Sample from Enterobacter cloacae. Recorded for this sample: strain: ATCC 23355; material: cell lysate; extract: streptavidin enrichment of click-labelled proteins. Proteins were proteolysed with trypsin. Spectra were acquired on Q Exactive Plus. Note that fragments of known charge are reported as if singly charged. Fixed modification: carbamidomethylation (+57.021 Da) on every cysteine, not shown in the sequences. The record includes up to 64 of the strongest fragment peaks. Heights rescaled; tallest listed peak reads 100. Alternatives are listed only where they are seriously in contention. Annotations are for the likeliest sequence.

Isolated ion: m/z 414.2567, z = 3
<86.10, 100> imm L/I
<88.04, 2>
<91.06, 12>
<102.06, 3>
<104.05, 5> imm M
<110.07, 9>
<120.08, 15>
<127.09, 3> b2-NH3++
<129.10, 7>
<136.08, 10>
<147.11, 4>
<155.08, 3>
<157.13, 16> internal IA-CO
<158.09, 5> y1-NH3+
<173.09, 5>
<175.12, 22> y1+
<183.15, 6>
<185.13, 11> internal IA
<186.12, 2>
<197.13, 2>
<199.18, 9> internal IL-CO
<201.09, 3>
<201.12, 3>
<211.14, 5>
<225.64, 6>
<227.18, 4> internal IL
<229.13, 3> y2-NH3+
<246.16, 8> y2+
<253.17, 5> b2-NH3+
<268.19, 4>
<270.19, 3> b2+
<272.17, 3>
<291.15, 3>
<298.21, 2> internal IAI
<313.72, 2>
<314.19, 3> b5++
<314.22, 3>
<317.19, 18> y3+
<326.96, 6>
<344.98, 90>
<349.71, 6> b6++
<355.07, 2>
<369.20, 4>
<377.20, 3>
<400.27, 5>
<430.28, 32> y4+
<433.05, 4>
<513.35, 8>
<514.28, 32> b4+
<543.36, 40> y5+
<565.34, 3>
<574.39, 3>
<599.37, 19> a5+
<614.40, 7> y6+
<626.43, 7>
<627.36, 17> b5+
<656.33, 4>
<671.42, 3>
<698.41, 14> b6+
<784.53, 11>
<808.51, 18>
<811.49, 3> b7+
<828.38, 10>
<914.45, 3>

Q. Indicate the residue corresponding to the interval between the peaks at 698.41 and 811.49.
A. The match is leucine or isoleucine (L/I): gap 113.08, residue mass 113.08.

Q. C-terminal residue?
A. That is arginine (R).

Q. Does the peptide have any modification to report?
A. Yes, it is modified: oxidation on M4.

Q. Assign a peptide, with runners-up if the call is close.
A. IRPM(+15.99)IAILAAR
Confidence: 98%

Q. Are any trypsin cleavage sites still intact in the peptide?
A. There are none.